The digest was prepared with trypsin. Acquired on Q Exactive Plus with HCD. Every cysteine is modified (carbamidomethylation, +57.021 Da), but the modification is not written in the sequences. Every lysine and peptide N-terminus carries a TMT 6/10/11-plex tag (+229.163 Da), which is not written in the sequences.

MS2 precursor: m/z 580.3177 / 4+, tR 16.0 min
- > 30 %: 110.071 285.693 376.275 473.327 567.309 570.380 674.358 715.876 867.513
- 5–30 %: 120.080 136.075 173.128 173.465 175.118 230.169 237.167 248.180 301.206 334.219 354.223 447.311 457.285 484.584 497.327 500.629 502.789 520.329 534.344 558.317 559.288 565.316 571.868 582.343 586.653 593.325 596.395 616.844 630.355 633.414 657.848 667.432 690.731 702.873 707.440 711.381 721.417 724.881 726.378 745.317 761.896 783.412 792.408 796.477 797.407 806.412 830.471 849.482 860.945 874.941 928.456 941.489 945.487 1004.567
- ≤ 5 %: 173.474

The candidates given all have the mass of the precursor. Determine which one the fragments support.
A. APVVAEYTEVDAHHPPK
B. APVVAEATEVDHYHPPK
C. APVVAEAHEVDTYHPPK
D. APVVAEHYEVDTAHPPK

The peptide is APVVAEAHEVDTYHPPK (C).

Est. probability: 99%
Explained peaks: 110.071 [imm(H)], 136.075 [imm(Y)], 230.169 [cleaved tag], 237.167 [y2^2+], 285.693 [y3^2+], 301.206 [b1], 354.223 [y4^2+], 376.275 [y1], 473.327 [y2], 484.584 [y10^3+], 497.327 [b3], 502.789 [b8^2+], 567.309 [b9^2+], 570.380 [y3], 593.325 [y8^2+], 596.395 [b4], 616.844 [b10^2+], 657.848 [y9^2+], 667.432 [b5], 674.358 [b11^2+], 707.440 [y4], 715.876 [b12-H2O^2+], 724.881 [b12^2+], 726.378 [y10^2+], 761.896 [y11^2+], 796.477 [b6], 797.407 [b13-H2O^2+], 806.412 [b13^2+], 867.513 [b7], 874.941 [b14^2+], 1004.567 [b8]